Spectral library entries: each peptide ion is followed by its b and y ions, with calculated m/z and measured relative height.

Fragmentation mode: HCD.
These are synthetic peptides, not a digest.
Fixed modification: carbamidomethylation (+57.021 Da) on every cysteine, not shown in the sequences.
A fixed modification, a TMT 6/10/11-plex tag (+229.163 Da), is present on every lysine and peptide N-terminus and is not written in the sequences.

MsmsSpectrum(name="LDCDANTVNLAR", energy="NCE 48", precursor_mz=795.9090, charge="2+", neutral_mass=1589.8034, moz=np.array([175.1190, 246.1561, 343.2543, 359.2401, 458.2812, 473.2831, 572.3515, 618.3119, 673.3992, 733.3388, 787.4421, 804.3759, 858.4792, 918.4188, 1019.4666, 1133.5367, 1248.5637]), rel_int=np.array([100, 19, 31, 11, 72, 10, 8, 16, 5, 100, 2, 29, 23, 29, 6, 6, 2]), ann=["y1", "y2", "b1", "y3", "b2", "y4", "y5", "b3", "y6", "b4", "y7", "b5", "y8", "b6", "b7", "y10", "y11"])

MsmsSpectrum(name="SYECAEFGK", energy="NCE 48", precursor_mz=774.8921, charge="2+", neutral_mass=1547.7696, moz=np.array([317.2022, 376.2757, 433.2972, 480.2656, 580.3656, 609.3082, 709.4082, 769.3388, 780.4453, 840.3759, 940.4760, 969.4185]), rel_int=np.array([100, 20, 33, 32, 21, 46, 4, 28, 6, 11, 2, 11]), ann=["b1", "y1", "y2", "b2", "y3", "b3", "y4", "b4", "y5", "b5", "y6", "b6"])

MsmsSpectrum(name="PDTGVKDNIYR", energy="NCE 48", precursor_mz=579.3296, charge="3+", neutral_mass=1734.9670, moz=np.array([175.1190, 338.1823, 442.2499, 451.2664, 528.8263, 543.2976, 565.3093, 586.3398, 597.3456, 600.3190, 643.3613, 647.8694, 680.3362, 699.3875]), rel_int=np.array([100, 15, 50, 8, 7, 11, 77, 40, 3, 28, 19, 7, 10, 14]), ann=["y1", "y2", "b2", "y3", "b6^2", "b3", "y4", "b7^2", "y8^2", "b4", "b8^2", "y9^2", "y5", "b5"])

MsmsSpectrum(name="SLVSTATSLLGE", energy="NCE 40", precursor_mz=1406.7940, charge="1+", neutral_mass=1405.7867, moz=np.array([205.0819, 317.2022, 430.2863, 529.3547, 616.3867, 717.4344, 788.4716, 889.5192, 976.5513]), rel_int=np.array([2, 85, 100, 65, 41, 23, 18, 10, 4]), ann=["y2", "b1", "b2", "b3", "b4", "b5", "b6", "b7", "b8"])

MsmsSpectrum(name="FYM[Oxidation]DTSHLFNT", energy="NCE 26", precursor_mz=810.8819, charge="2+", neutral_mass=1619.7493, moz=np.array([234.1084, 377.2386, 381.1768, 494.2609, 564.2551, 620.7971, 631.3198, 694.3314, 751.3528, 802.3643, 819.3995, 903.4120, 990.4440, 1127.5029, 1240.5870]), rel_int=np.array([5, 2, 2, 2, 100, 100, 7, 66, 68, 59, 5, 9, 30, 18, 9]), ann=["y2", "b1", "y3", "y4", "b7^2", "b8^2", "y5", "b9^2", "b10^2", "b4", "y7", "b5", "b6", "b7", "b8"])

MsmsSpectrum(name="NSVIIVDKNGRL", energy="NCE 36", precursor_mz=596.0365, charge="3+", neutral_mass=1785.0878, moz=np.array([132.1019, 344.2131, 345.2245, 408.7663, 431.2452, 459.2674, 466.2798, 515.8140, 530.3136, 572.3560, 628.8980, 643.3976, 664.4211, 678.4323, 721.4426, 721.9482, 749.9533, 756.4817, 855.5501, 931.5522, 970.5771, 1030.6206, 1143.7047]), rel_int=np.array([4, 14, 4, 100, 21, 7, 7, 7, 50, 14, 11, 57, 11, 7, 7, 18, 7, 25, 7, 7, 29, 11, 7]), ann=["y1", "b1", "y3", "y5^2", "b2", "y4", "y6^2", "y7^2", "b3", "y8^2", "y9^2", "b4", "b8^2", "y10^2", "b9^2", "y11^2", "b10^2", "b5", "b6", "y6", "b7", "y7", "y8"])